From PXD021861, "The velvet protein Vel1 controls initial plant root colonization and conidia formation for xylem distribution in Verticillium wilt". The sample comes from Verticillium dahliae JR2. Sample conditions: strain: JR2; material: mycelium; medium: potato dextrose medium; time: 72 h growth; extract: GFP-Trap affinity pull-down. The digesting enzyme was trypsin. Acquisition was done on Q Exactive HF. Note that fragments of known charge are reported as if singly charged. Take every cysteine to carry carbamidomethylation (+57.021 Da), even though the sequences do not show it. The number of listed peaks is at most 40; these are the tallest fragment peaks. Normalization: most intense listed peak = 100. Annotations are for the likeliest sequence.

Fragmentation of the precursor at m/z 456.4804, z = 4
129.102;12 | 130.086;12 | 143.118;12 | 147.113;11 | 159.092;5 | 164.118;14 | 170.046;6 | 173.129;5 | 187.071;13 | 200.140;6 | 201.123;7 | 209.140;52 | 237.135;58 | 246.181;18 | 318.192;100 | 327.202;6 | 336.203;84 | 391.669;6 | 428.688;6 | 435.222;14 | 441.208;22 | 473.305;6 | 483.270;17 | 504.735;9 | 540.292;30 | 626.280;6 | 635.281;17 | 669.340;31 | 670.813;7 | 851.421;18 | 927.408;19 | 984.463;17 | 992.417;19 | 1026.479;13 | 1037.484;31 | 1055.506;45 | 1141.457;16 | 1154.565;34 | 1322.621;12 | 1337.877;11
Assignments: 129.102 = y1-H2O, 130.086 = y1-NH3, 147.113 = y1, 173.129 = internal-SL-CO, 187.071 = internal-GE, 201.123 = internal-SL, 209.140 = a2, 237.135 = b2, 246.181 = y2, 318.192 = b3-H2O, 327.202 = internal-NIV, 336.203 = b3, 473.305 = y4, 483.270 = b4, 540.292 = b5, 669.340 = b6, 670.813 = y13^2, 984.463 = y9, 992.417 = b9, 1037.484 = y10-H2O, 1055.506 = y10, 1154.565 = y11, 1322.621 = y13-H2O
Proposed peptide: HVVFGEVADASSLNIVK, carrying a calcium ion in place of two protons (+37.947 Da) at an undetermined site 0.90
Organism: Verticillium dahliae